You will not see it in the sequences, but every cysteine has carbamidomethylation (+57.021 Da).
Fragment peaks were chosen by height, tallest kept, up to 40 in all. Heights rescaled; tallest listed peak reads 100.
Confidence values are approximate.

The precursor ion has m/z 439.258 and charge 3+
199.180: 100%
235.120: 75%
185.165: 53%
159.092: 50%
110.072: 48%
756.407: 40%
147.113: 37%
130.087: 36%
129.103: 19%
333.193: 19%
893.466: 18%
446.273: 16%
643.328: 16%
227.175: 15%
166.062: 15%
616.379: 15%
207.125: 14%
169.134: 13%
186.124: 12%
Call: LLVPHLYFWK [0.50] or LIVPHLYFWK [0.50]
The I/L forms fit the peaks equally well.
Assignments for the leading candidate:
mz,ion
110.072,immonium H
129.103,y1-H2O
130.087,y1-NH3
147.113,y1
159.092,immonium W
199.180,a2
207.125,internal PH-CO
227.175,b2
235.120,internal PH
333.193,y2
643.328,y4
756.407,y5
893.466,y6

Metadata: Origin (species): Microbacterium sp. Proteins were cut into peptides with trypsin. MS instrument: Q Exactive HF.